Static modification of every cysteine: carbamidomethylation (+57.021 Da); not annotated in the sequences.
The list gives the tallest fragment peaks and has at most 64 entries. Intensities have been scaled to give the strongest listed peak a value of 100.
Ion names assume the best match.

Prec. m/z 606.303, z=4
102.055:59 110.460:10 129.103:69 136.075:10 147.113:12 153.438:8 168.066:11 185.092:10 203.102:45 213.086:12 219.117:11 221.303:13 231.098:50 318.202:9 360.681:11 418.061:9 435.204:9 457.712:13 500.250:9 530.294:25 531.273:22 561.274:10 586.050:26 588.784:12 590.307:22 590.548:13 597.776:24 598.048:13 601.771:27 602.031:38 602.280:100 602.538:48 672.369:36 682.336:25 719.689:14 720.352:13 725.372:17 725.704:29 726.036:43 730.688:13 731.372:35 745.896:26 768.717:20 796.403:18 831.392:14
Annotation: 147.113: y1, 530.294: y10^2+, 672.369: y13^2+, 796.403: y15^2+, 531.273: y15^3+, 731.372: y20^3+, 231.098: b2, 831.392: b7, 129.103: y1-H2O, 213.086: b2-H2O, 457.712: b8-H2O^2+, 203.102: a2, 590.307: precursor-CH4SO^4+, 102.055: imm E
Call: TEEKTNQTM(ox)GNIGEKAQAAKEK [fairly confident]
Modified residues: oxidation on M9
Elemental formula: C98H168N30O39S
Calculated mass: 2421.1806 Da
Matched intensity: 41%
Backbone bonds with an ion: 5 of 21
Observed mass: 2421.183 Da

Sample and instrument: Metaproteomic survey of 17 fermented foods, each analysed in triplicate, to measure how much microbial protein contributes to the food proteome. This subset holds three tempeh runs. The proteins had been digested by trypsin. Spectra from Orbitrap Exploris 480, fragmentation method HCD.